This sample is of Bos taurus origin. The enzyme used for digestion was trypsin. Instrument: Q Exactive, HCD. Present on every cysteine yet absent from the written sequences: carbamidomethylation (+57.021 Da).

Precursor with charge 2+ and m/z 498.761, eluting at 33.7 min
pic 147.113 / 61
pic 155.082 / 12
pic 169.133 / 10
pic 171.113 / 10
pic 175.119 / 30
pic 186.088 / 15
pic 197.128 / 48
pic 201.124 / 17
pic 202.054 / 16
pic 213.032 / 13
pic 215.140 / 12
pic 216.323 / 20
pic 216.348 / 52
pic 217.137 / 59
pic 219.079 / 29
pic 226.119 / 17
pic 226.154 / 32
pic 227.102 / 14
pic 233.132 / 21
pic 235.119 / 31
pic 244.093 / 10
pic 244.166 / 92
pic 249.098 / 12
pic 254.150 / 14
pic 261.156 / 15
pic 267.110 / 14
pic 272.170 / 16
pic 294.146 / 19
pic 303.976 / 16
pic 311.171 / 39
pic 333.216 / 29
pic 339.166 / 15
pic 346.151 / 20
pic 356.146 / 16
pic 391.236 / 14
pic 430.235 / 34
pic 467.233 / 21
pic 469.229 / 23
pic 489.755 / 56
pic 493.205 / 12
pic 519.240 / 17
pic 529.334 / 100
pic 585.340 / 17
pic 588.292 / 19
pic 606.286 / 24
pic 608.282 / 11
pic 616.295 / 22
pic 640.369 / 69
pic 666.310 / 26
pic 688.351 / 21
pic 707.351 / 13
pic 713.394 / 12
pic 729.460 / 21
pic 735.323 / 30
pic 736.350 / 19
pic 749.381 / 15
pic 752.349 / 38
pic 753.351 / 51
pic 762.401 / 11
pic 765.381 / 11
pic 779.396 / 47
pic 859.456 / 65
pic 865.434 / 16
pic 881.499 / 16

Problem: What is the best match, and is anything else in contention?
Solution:
1) HPEEIFPK 99%

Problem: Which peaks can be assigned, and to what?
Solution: y(1) at 147.113, y(2)-18 at 226.154, b(2) at 235.119, y(2) at 244.166, b(3)-18 at 346.151, PEE internal at 356.146, y(3) at 391.236, y(7)(2+) at 430.235, PEEI internal at 469.229, prec-18(2+) at 489.755, b(4) at 493.205, b(5) at 606.286, PEEIF internal at 616.295, b(6) at 753.351, y(6) at 762.401, y(7) at 859.456